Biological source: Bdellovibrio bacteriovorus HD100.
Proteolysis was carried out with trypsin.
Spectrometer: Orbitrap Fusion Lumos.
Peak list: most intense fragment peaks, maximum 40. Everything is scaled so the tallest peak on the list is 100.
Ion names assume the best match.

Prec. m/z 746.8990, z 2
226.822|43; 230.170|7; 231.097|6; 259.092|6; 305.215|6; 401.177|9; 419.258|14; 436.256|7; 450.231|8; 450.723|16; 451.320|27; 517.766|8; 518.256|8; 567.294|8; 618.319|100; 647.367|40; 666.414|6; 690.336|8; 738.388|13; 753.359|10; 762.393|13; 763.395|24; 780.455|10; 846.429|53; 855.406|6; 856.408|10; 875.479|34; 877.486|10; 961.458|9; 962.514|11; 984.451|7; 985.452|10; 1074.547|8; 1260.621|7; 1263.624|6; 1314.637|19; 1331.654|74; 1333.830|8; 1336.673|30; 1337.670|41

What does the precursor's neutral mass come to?
1491.783 Da, which is the difference m/z − 1.00728 multiplied by 2.

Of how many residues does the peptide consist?
Residue count: 10.

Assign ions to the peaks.
y5 618.319, y7 +ID 846.429, y8 +D 961.458, y9 +I 1074.547, b1 +(tmtpro)-N 419.258, b3 +ID 647.367, b5 +ID 875.479, b6 +S 962.514, y3-NH3 401.177, precursor-NH3^2 738.388, whole tag 305.215

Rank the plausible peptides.
(tmtpro)-NIDIDSLNER [almost certain]

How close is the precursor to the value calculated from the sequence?
The deviation from the calculated m/z of 746.9000 is -1.3 ppm.

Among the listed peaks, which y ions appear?
y5, y7, y8 and y9.

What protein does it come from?
Ferric uptake regulator-like protein (Bd1656, Q6MMH5), residues 10 to 19.

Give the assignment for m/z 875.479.
For m/z 875.479, the assignment is b5: the first 5 residues (NIDID), charge 1+.